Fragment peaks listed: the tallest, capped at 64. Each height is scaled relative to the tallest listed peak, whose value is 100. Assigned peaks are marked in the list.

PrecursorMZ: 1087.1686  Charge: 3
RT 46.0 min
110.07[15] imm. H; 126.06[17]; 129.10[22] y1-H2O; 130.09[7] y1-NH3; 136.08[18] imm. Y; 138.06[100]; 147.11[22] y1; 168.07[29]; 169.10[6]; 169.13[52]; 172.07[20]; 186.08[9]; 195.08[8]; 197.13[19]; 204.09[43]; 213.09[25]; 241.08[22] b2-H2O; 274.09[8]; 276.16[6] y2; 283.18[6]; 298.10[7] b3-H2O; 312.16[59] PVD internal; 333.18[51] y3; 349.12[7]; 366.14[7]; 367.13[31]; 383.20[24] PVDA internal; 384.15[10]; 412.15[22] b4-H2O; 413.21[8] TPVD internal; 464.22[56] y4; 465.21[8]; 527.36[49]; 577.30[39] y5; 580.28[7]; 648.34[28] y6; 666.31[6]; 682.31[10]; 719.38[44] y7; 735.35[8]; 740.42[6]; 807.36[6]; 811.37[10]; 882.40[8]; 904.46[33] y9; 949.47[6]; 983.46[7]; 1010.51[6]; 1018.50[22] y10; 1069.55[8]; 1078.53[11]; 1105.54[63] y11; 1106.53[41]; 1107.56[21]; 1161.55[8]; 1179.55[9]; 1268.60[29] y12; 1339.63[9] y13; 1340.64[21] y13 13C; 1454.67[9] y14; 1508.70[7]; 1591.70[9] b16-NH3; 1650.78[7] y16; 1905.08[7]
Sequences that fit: {"EEGNPVASLGHSEAETPVDAYSNGQAALMGEK selected as M+1": "50%", "EEGN[Deamidated]PVASLGHSEAETPVDAYSNGQAALMGEK": "40%"}
Protein match: Sodium/myo-inositol cotransporter (SLC5A3, P53794)

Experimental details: Derived from Homo sapiens. Digestion protease: trypsin. Fragmentation: HCD.